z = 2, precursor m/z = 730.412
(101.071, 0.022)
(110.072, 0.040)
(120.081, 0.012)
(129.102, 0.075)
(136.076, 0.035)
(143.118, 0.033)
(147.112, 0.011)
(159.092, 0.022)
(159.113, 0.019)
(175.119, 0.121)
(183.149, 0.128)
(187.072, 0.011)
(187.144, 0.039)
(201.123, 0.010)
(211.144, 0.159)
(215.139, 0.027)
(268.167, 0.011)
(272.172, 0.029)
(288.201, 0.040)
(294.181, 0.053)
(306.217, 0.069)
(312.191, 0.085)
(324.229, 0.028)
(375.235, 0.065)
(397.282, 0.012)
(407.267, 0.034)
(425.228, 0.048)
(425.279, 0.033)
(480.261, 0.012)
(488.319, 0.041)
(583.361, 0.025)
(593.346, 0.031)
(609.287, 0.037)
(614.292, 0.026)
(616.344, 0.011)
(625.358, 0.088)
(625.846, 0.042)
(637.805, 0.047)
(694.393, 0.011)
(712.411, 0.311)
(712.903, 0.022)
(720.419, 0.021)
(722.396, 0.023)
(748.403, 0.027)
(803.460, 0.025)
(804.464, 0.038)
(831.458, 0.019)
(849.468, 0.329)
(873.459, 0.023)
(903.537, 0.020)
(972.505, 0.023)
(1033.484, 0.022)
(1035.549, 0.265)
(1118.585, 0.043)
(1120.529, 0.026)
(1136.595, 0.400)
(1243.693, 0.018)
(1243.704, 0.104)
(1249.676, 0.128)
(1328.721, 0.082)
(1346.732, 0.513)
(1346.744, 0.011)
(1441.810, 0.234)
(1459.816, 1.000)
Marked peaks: 175.12 (y1 +R) | 288.20 (y2 +L) | 375.24 (y3 +S) | 488.32 (y4 +I) | 712.41 (y6 +SH) | 849.47 (y7 +H) | 1035.55 (y8 +W) | 1136.60 (y9 +T) | 1249.68 (y10 +L) | 1346.73 (y11 +P) | 211.14 (b2 +LP) | 324.23 (b3 +L) | 425.28 (b4 +T) | 972.51 (b8) | 694.39 (y6-H2O) | 831.46 (y7-H2O) | 1118.59 (y9-H2O) | 616.34 (y10-H2O++) | 1328.72 (y11-H2O) | 306.22 (b3-H2O) | 407.27 (b4-H2O) | 593.35 (b5-H2O) | 183.15 (a2) | 397.28 (a4) | 1459.82 (prec) | 187.14 (internal LT-CO) | 201.12 (internal IS) | 215.14 (internal LT) | 294.18 (internal PLT-H2O) | 312.19 (internal PLT) | 110.07 (immonium H) | 159.09 (immonium W)
Potential peptides:
#1 LPLTWHSHISLR	high
PTMs: none
Formula: C68H106N20O16
Cleavages seen: 10 of 11

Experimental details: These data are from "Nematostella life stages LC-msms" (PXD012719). Organism of origin: Nematostella vectensis. Enzyme: trypsin. The peptides were measured on Q Exactive. Note that fragments of known charge are reported as if singly charged.